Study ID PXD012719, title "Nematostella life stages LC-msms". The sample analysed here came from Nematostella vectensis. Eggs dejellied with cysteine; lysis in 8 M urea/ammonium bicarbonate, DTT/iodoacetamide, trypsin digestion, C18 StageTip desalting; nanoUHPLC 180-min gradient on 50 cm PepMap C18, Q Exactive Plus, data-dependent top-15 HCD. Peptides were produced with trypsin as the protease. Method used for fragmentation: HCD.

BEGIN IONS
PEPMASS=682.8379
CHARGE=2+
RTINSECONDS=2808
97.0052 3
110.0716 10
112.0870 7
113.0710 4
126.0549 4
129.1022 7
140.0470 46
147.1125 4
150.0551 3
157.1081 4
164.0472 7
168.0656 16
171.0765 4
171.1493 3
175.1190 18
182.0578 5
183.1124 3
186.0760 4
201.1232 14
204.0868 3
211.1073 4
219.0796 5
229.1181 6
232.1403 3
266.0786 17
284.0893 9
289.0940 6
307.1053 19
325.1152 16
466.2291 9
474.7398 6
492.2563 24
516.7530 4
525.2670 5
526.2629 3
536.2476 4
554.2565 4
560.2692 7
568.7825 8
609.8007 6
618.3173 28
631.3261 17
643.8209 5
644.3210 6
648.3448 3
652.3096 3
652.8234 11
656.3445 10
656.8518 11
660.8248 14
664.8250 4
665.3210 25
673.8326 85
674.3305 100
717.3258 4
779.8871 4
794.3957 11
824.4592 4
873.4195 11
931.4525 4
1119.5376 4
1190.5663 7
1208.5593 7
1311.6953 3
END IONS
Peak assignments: 674.3305 is precursor-NH3^2+; 673.8326 is precursor-H2O^2+; 618.3173 is y10^2+; 492.2563 is y4; 175.1190 is y1; 631.3261 is y5-NH3; 201.1232 is a2; 794.3957 is y6-NH3; 873.4195 is b7; 110.0716 is imm(H); 466.2291 is y7-NH3^2+; 568.7825 is y9^2+; 560.2692 is y9-NH3^2+; 112.0870 is imm(R-NH3); 1190.5663 is b10; 229.1181 is b2; 474.7398 is y7^2+; 609.8007 is y10-NH3^2+; 525.2670 is y8^2+; 536.2476 is b5-H2O; 1119.5376 is y9-NH3; 554.2565 is b5; 931.4525 is y7-NH3; 717.3258 is b6; 516.7530 is y8-NH3^2+; 157.1081 is y1-H2O; 211.1073 is b2-H2O; 232.1403 is y2; 526.2629 is a5
Assignment: EVSTHYRPYGR (secure, 99%)
PTMs: none
Formula: C60H89N19O18
Monoisotopic mass: 1363.6633 Da
Matched intensity: 58%
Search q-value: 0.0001
Taxon: Nematostella vectensis